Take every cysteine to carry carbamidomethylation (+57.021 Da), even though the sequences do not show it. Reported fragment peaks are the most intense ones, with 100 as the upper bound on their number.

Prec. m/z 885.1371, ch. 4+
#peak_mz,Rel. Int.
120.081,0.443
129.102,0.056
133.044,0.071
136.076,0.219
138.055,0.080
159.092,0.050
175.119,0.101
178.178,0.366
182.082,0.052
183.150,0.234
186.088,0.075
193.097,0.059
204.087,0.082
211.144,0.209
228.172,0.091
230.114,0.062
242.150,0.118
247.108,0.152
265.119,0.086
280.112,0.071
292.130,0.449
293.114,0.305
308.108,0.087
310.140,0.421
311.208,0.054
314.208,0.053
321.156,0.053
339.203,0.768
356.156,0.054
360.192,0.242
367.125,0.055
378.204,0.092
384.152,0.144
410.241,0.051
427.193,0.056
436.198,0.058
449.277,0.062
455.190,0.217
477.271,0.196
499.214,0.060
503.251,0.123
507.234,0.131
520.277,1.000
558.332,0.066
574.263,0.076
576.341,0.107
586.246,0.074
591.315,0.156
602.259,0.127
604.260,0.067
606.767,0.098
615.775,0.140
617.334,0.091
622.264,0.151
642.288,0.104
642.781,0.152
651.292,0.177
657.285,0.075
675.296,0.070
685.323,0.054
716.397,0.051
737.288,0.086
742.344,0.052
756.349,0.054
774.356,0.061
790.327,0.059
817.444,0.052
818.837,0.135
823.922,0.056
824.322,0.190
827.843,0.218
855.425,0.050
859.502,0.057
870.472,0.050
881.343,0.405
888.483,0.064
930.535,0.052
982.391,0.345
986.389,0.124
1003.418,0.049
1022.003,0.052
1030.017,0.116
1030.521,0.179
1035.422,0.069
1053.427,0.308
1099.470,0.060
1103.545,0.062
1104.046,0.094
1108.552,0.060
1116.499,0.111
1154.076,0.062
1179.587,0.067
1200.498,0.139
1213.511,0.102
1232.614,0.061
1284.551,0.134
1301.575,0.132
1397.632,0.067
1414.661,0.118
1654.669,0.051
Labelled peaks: y1 at 175.119, y3 at 436.198, y4 at 507.234, y5 at 622.264, y6 at 737.288, y7 at 824.322, y8 at 881.343, y9 at 982.391, y10 at 1053.427, y11 at 1200.498, b2 at 230.114, b9 at 1003.418, b10 at 1116.499, b11++ at 615.775, b12 at 1301.575, b12++ at 651.292, b13 at 1414.661, y10-H2O at 1035.422, b9-NH3 at 986.389, b10-NH3 at 1099.470, b11-NH3 at 1213.511, b11-H2O++ at 606.767, b12-NH3 at 1284.551, b12-H2O++ at 642.288, b12-NH3++ at 642.781, b13-NH3 at 1397.632, immonium F at 120.081, immonium C(cam) at 133.044
First choice: QTFTGHESDINAICFFPKGN[Deamidated]AFATGSDDATCR via the M+1 peak
Certainty: low
Measured neutral mass: 3536.519 Da (M+1 peak)

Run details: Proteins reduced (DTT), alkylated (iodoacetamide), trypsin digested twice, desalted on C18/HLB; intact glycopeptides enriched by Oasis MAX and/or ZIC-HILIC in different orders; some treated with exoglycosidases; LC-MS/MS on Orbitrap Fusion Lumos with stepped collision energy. Experimental condition: organism: Mus musculus; material: brain; treatment: untreated; extract: MAX glycopeptide enrichment. The proteins were cleaved with trypsin. The peptide ions were fragmented by HCD; the mass spectrometer was Orbitrap Fusion Lumos.